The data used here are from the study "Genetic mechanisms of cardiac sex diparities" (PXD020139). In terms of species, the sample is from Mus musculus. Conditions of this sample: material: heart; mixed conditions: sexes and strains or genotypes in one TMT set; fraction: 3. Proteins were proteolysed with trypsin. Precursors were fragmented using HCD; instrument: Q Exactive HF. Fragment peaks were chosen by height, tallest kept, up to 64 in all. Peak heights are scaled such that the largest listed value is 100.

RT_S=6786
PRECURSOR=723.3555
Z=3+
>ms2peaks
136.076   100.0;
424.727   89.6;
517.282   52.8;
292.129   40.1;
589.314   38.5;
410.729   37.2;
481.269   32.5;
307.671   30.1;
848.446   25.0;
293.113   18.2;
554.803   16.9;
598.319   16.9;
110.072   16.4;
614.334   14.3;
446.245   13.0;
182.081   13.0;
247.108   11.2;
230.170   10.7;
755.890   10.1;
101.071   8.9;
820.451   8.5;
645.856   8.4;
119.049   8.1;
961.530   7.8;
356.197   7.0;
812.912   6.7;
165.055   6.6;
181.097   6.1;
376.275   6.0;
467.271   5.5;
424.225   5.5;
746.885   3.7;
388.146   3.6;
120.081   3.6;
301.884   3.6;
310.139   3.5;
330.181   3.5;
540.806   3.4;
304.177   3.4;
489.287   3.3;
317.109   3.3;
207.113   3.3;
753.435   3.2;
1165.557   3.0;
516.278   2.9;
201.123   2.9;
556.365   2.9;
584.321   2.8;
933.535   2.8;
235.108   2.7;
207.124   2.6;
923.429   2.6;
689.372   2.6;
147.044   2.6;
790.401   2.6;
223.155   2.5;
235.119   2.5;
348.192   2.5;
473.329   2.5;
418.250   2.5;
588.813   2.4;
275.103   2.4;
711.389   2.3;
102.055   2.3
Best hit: [+229.1629]-SEAPPHIFSISDNAYQY [very high]
PTMs: a TMT 6/10/11-plex tag on the N-terminus
Chemical formula: C96[13C]4H143N22[15N]O31
Mass error: +1.0 ppm
Share of listed intensity explained: 78%
Bonds covered: 12 of 16
Precursor neutral mass: 2167.045 Da
Termini: one end was not made by the enzyme
Peak assignments:
182.08	y1
310.14	y2
446.25	b2
517.28	b3
614.33	b4
711.39	b5
848.45	b6
424.73	b6^2+
961.53	b7
481.27	b7^2+
554.80	b8^2+
598.32	b9^2+
755.89	b12^2+
812.91	b13^2+
292.13	y2-H2O
293.11	y2-NH3
589.31	b9-H2O^2+
645.86	b10-H2O^2+
689.37	b11-H2O^2+
746.89	b12-H2O^2+
418.25	a2
489.29	a3
820.45	a6
933.54	a7
201.12	int(SI)
207.11	int(FS-CO)
207.12	int(PH-CO)
235.11	int(FS)
235.12	int(PH)
317.11	int(SDN)
330.18	int(IFS-H2O)
348.19	int(IFS)
388.15	int(SDNA)
101.07	immonium Q
102.06	immonium E
110.07	immonium H
120.08	immonium F
136.08	immonium Y
230.17	intact tag